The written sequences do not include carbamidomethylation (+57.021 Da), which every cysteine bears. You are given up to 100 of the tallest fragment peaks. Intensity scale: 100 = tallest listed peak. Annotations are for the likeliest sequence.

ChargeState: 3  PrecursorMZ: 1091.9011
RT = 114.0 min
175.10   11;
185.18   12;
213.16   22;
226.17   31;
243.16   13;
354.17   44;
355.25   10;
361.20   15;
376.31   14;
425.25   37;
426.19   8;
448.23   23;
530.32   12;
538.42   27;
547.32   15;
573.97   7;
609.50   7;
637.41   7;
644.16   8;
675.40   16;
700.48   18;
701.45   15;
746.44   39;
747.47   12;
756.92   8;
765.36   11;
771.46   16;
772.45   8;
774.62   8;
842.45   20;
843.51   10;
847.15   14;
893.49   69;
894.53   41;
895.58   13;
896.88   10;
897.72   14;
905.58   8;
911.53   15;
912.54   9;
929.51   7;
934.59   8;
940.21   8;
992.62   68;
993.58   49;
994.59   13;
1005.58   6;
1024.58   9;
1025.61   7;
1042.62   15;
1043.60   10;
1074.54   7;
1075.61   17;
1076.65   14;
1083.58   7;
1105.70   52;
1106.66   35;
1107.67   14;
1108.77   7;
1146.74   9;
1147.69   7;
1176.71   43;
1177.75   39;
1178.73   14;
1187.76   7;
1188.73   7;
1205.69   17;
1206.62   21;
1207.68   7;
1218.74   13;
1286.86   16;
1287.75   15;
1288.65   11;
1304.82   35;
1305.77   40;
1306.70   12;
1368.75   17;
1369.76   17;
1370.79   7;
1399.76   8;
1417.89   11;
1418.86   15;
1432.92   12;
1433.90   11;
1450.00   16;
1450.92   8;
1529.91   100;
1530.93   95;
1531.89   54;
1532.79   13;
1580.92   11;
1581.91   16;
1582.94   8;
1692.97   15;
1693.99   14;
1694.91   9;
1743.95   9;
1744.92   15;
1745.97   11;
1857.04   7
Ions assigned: 175.10 y1; 361.20 y3; 448.23 y4; 547.32 y5; 675.40 y6; 746.44 y7; 893.49 y8; 992.62 y9; 1105.70 y10; 1176.71 y11; 1304.82 y12; 1432.92 y13; 1529.91 y14; 1692.97 y15; 847.15 y15(2+); 213.16 b2; 376.31 b3; 774.62 b7; 905.58 b8; 1075.61 b10; 1146.74 b11; 573.97 b11(2+); 1417.89 b14; 1580.92 b15; 1743.95 b16; 530.32 y5-NH3; 1399.76 b14-H2O; 185.18 a2; 934.59 a9; 1286.86 y12-H2O or b13-H2O; 747.47 y7 M+1; 894.53 y8 M+1; 993.58 y9 M+1; 1076.65 b10 M+1; 1106.66 y10 M+1; 1147.69 b11 M+1; 1177.75 y11 M+1; 1433.90 y13 M+1; 1693.99 y15 M+1
Match: LVYPPGFMGLAASLYYPQQAIVFAQVSGER with an M+1 precursor (prob. 0.85)
Modified residues: none
Chemical formula: C154H230N36O41S
Theoretical neutral mass: 3271.6740 Da
Intensity explained: 49%
Cleavages seen: 21 of 29
Organism: Homo sapiens
Precursor neutral mass: 3272.681 Da (M+1 peak)

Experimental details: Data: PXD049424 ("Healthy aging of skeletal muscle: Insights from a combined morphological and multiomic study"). The sample was prepared from Homo sapiens. Sample conditions: material: skeletal muscle biopsy; clinical group: healthy (no neuromuscular disorder); extract: whole tissue protein lysate, tryptic digest. Proteolytic enzyme: trypsin. Measured on Orbitrap Fusion Lumos (HCD). MS2 resolution: low (0.5 m/z tolerance).